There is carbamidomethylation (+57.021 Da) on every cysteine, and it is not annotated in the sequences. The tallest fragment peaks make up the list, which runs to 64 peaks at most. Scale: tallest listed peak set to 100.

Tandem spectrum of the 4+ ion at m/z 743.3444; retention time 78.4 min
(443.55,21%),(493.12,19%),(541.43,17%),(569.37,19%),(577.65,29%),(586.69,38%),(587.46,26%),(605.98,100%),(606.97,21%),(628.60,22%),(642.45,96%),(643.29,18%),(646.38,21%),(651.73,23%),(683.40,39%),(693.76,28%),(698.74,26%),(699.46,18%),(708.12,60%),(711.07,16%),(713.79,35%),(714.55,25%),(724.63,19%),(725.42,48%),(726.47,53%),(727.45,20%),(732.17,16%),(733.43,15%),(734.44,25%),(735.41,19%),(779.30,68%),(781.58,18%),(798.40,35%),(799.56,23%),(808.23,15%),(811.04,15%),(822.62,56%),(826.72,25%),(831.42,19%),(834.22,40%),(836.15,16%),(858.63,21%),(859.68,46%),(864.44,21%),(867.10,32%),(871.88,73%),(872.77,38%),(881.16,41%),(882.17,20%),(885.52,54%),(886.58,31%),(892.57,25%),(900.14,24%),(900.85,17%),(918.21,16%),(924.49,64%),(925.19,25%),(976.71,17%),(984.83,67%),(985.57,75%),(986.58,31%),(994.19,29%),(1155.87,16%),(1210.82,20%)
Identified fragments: y5 (642.45); y7 +GV (798.40); y8 +S (885.52); y8²⁺ (443.55); y9 +V (984.83); y9²⁺ (493.12); y11 +PE (1210.82); y11²⁺ (605.98); y14²⁺ +SCV (779.30); y16²⁺ +EI (900.14); y17²⁺ +D[Cation:Ca] (976.71); y25³⁺ (924.49); b13²⁺ (708.12); b15²⁺ +SC (831.42); b16²⁺ +V (881.16); b18²⁺ +PE (994.19); b15-H2O²⁺ (822.62); y23³⁺ or b16-H2O²⁺ (871.88); y5 iso1 (643.29); y8 iso1 (886.58)
Putative peptide: EAASLASFLEDEISCVPEVSGVHQVMK with a calcium ion in place of two protons (+37.947 Da); the site is not settled
Posterior probability: 40%
Observed mass: 2969.348 Da

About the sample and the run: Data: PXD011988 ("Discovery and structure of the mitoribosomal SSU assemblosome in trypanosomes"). Derived from Trypanosoma brucei brucei TREU927. Sample details: strain: TREU927; material: affinity-purified mitoribosomal small subunit assembly intermediate. Protease for the digest: trypsin. The instrument used was LTQ Orbitrap Elite. The fragment scans are low resolution (about ±0.5 m/z).